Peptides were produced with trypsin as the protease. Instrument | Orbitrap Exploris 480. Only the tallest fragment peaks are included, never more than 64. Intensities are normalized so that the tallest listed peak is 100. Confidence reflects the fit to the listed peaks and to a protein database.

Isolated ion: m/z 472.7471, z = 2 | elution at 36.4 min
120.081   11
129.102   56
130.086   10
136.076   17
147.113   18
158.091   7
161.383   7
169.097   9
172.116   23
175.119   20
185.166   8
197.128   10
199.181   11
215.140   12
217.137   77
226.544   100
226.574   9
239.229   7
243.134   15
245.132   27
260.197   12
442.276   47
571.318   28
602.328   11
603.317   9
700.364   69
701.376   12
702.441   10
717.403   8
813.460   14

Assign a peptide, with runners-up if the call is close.
MLEEPLGR
Confidence: 0.99

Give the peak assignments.
y1-NH3 (158.091) | y1 (175.119) | int. LE-CO (215.140) | a2 (217.137) | int. LE (243.134) | b2 (245.132) | y4 (442.276) | y5 (571.318) | y6 (700.364)

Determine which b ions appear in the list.
b2.

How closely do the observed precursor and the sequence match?
The error is -0.1 ppm relative to the theoretical m/z of 472.7471.

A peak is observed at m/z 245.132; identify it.
Assignment for m/z 245.132: b2, i.e. the first 2 residues (ML), charge 1+.